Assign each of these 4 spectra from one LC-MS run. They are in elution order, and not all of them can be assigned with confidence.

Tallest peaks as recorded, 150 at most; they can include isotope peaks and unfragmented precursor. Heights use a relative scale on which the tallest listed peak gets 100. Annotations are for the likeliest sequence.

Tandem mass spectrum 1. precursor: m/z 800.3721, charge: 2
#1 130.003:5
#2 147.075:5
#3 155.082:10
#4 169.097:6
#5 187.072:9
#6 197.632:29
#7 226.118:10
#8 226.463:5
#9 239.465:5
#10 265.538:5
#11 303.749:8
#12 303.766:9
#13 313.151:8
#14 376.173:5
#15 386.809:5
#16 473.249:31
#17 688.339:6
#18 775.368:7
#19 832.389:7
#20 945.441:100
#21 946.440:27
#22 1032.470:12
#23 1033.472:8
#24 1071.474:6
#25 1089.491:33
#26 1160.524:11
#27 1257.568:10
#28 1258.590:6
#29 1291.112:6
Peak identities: 945.44 y10, 1089.49 y12, 473.25 y4, 946.44 y10 M+1, 1032.47 y11, 1160.52 y13, 155.08 int(GP), 226.12 int(GPA), 1257.57 y14, 187.07 b2, 1033.47 y11 M+1, 313.15 int(PAGS), 775.37 y8, 832.39 y9, 169.10 int(PA), 688.34 y7, 1071.47 y12-H2O
Candidates, best first:
1. GEVGPAGSP(+15.99)GSSGAP(+15.99)GQR: 75%

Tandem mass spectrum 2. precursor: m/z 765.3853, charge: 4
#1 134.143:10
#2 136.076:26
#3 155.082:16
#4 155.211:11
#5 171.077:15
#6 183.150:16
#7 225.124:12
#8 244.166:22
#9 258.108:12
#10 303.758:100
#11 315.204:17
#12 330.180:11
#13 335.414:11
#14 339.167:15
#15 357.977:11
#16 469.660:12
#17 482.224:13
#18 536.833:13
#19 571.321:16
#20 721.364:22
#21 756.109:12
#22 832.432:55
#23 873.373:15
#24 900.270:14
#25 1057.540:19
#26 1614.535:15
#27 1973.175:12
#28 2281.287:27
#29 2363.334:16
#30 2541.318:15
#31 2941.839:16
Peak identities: 832.43 y9, 136.08 Y immonium, 244.17 y2, 1057.54 y12, 315.20 y3, 571.32 y6, 873.37 b7, 482.22 b4-H2O, 225.12 b2-H2O
Candidates, best first:
1. ELEQVC(+57.02)NPIITGLYQGAGGPGAGGFGAQAPK via the M+1 peak: 60%

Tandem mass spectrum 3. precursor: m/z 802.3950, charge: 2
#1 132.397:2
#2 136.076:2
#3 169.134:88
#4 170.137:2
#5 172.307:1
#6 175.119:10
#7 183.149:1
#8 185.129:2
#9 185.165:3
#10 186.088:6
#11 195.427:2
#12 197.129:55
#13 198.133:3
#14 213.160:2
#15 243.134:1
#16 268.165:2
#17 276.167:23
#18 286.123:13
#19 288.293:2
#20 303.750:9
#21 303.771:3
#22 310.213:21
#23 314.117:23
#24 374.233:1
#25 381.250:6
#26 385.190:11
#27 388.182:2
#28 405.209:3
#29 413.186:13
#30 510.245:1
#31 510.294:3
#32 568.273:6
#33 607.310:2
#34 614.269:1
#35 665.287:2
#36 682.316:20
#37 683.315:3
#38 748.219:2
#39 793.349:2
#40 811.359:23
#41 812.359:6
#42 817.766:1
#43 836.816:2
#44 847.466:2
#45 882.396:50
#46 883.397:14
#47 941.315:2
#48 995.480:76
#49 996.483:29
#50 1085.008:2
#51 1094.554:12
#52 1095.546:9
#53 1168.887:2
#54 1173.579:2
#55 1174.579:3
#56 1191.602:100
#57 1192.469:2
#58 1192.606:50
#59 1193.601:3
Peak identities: 1191.60 y10, 169.13 int(VP-CO), 995.48 y8, 197.13 int(VP), 1192.61 y10 M+1, 882.40 y7, 996.48 y8 M+1, 811.36 y6, 314.12 b3, 276.17 y2, 310.21 int(LVP), 682.32 y5, 883.40 y7 M+1, 286.12 a3, 413.19 b4, 1094.55 y9, 385.19 a4, 175.12 y1, 381.25 int(PVLA), 812.36 y6 M+1, 568.27 y4, 510.29 int(PVLAE), 1174.58 y10-NH3, 185.17 int(LV-CO), 405.21 y3, 198.13 int(VP) M+1, 1193.60 y10 M+2, 683.32 y5 M+1, 170.14 int(VP-CO) M+1, 185.13 int(LA), 213.16 int(LV), 136.08 Y immonium, 665.29 y5-NH3, 793.35 y6-H2O, 388.18 y3-NH3
Candidates, best first:
1. C(+39.99)GLVPVLAENYETR: 70%

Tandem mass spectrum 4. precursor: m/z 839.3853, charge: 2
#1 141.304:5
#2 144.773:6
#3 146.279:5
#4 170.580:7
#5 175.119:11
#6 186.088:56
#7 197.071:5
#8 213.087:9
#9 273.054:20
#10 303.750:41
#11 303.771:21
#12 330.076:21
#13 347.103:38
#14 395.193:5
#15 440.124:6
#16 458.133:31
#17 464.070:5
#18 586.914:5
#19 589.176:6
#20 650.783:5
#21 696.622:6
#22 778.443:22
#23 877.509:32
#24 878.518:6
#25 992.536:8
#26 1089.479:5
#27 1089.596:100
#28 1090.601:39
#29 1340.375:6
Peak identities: 1089.60 y9, 186.09 int(GQ), 1090.60 y9 M+1, 877.51 y7, 458.13 b4, 778.44 y6, 330.08 b3, 273.05 b2, 175.12 y1, 213.09 int(PD), 992.54 y8, 589.18 b5, 440.12 b4-H2O, 878.52 y7 M+1
Candidates, best first:
1. C(+39.99)EGQMPDVTFELLR: 75%

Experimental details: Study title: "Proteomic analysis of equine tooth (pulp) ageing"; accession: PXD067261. The sample analysed here came from Equus caballus. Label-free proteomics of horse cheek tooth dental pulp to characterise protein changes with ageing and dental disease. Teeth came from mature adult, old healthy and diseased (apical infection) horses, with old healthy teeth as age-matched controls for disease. Conditions of this sample: material: dental pulp of cheek tooth; extract: guanidine hydrochloride extract. Digestion protease: trypsin. The mass spectrometer was Q Exactive HF.